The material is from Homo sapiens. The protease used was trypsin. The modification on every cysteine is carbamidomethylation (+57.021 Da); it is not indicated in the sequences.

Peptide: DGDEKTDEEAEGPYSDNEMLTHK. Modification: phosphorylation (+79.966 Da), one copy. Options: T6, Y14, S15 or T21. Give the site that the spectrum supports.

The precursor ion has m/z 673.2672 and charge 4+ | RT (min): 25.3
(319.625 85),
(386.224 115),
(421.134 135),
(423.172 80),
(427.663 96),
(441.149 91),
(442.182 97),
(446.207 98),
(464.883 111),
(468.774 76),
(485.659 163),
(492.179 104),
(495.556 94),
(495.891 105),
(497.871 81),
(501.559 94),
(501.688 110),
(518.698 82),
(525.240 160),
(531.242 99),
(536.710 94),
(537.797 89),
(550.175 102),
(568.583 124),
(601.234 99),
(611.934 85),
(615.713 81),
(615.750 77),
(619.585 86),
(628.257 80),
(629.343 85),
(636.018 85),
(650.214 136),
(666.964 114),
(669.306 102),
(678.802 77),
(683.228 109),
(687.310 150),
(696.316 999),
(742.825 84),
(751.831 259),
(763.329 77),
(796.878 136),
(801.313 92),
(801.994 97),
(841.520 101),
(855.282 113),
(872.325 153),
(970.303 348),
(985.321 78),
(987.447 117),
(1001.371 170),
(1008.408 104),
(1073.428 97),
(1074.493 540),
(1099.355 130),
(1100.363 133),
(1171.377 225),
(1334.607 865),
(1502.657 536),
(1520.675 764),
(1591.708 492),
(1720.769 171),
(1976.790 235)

Ion(s) y12++ at 696.316, y11 at 1334.607 and y13 at 1520.675: match for T6, no match for Y14. T6 accounts for y12++ at 696.316, y11 at 1334.607 and y13 at 1520.675, which S15 cannot do. Checked against y12++ at 696.316, y11 at 1334.607 and y13 at 1520.675: T6 fits, no fit for T21. The residue carrying it is T6: DGDEKT(+79.97)DEEAEGPYSDNEMLTHK.

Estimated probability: 99%
Interpreted peaks:
| m/z | ion |
|---|---|
| 421.134 | b7++ |
| 485.659 | b8++ |
| 531.242 | y14+++ |
| 536.710 | b10-H3PO4++ |
| 550.175 | b9++ |
| 601.234 | b11-H3PO4++ |
| 628.257 | b6-H3PO4 |
| 629.343 | y5 |
| 650.214 | b11++ |
| 687.310 | y12-H2O++ |
| 696.316 | y12++ |
| 751.831 | y13-H2O++ |
| 872.325 | b8-H3PO4 |
| 970.303 | b8 |
| 987.447 | y8 |
| 1001.371 | b9-H3PO4 |
| 1073.428 | y18++ |
| 1074.493 | y9 |
| 1099.355 | b9 |
| 1100.363 | b9 M+1 |
| 1334.607 | y11 |
| 1502.657 | y13-H2O |
| 1520.675 | y13 |
| 1591.708 | y14 |
| 1720.769 | y15 |